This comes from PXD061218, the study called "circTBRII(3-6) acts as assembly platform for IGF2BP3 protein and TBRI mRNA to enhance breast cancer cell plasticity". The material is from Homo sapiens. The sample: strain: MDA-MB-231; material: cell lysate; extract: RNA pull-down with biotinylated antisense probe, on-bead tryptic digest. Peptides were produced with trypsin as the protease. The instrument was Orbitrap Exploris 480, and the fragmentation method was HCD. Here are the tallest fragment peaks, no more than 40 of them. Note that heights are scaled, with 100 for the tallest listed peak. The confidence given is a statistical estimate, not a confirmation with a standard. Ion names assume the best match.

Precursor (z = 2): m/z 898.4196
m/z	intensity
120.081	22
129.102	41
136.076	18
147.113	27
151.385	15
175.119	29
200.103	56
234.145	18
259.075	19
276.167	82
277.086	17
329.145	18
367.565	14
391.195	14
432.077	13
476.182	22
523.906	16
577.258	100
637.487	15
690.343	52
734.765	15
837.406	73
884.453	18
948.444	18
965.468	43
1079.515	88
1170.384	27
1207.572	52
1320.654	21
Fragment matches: y1 175.119 | y2 276.167 | y3 391.195 | y5 577.258 | y6 690.343 | y7 837.406 | y8 965.468 | y9 1079.515 | y10 1207.572 | y11 1320.654 | b2 200.103 | b3 329.145 | b4 476.182 | y8-NH3 948.444 | int EM[+15.9949]-H2O 259.075 | int EM[+15.9949] 277.086 | imm. F 120.081
Ranking: {"AQEM[+15.9949]LQNQFIGEDTR": "very strong, 99%"}
Modified residues: oxidation on M4
Chemical formula: C74H118N22O28S
Error: +2.2 ppm
Matched intensity: 75%
Bond coverage: 12 of 14
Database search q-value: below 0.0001
Protein match: Bone morphogenetic protein receptor type-2 (BMPR2, Q13873)
Organism: Homo sapiens